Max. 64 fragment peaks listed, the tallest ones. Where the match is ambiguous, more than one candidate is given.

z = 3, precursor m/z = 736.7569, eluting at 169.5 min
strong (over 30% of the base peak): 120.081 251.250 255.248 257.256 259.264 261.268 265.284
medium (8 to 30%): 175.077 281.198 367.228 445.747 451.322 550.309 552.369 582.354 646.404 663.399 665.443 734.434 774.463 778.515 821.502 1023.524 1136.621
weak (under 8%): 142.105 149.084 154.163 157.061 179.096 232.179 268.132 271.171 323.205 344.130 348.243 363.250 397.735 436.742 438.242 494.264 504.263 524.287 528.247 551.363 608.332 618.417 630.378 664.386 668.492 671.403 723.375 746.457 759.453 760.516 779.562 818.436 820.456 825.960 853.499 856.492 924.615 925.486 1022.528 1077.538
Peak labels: 451.322 (y1 +K(tmtpro)), 552.369 (y2 +T), 665.443 (y3 +I), 550.309 (b3 +(tmtpro)-ASS), 663.399 (b4 +L), 734.434 (b5 +A), 1023.524 (b8 +SSD), 1136.621 (b9 +I), 760.516 (y4-H2O), 120.081 (immonium F)
Likeliest peptide: (tmtpro)-ASSLASSDIFFLITK(tmtpro) (confidence 90%)
Formula: C90[13C]14H168N18[15N]4O29
Precursor error: -9.5 ppm
Intensity explained: 24%
Bond coverage: 8 of 14
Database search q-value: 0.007

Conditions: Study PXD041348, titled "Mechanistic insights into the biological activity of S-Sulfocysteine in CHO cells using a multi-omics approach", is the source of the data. The analysed material came from Cricetulus griseus. Conditions of this sample: run type: fraction series; strain: CHO-K1 GS; material: cells; extract: tryptic peptides, high pH reversed-phase fraction; fraction: fraction 1. Digest: trypsin. The mass spectrometer was timsTOF Pro.